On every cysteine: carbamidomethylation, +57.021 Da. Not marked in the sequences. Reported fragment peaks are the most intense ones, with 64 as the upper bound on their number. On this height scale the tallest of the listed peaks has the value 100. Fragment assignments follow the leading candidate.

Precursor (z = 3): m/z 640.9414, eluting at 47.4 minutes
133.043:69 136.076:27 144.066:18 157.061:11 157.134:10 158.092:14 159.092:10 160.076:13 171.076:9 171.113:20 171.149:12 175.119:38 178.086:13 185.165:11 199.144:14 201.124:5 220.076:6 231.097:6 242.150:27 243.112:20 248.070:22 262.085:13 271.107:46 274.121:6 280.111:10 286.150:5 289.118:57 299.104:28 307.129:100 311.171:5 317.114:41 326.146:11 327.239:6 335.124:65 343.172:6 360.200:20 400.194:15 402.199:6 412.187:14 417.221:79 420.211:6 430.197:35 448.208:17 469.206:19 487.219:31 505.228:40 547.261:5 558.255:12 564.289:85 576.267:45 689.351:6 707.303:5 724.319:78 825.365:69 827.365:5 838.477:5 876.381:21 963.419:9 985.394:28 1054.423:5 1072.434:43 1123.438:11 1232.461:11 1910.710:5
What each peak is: y1+ +R (175.119), y3+ +GQ (360.200), y4+ +G (417.221), y5+ +F (564.289), y6+ +C (724.319), y7+ +T (825.365), y8+ +C (985.394), y9+ +S (1072.434), y10+ +C (1232.461), b2+ +(+42.01)-EY (335.124), b3+ +L (448.208), b4+ +G (505.228), b5+ +A (576.267), b6+ +I (689.351), y1-NH3+ (158.092), y2-NH3+ (286.150), y3-NH3+ (343.172), y4-NH3+ (400.194), y5-NH3+ (547.261), y9-H2O+ (1054.423), b2-H2O+ (317.114), b3-H2O+ (430.197), b4-H2O+ (487.219), b5-H2O+ (558.255), a1+ (144.066), a2+ (307.129), a3+ (420.211), LG internal (171.113), CS-CO internal (220.076), LGA internal (242.150), CS internal (248.070), CT internal (262.085), IC internal (274.121), immonium C(cam) (133.043), immonium Y (136.076)
Best hit: (+42.01)-EYLGAICSCTCFGGQR
How sure: 99%
PTMs: acetylation on the N-terminus; Calculated mass: 1919.7964 Da; Cleavages seen: 13 of 15; From protein: Fibronectin (FN1, P02751); Measured neutral mass: 1919.802 Da; Residues the ladder does not order: E1-Y2, G14-Q15

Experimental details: Biological source: Homo sapiens. Experimental condition: health: Merkel cell carcinoma; material: extracellular vesicles (exosomes) from cell culture; strain: MCC13. Enzyme: trypsin. Spectra were acquired by HCD fragmentation.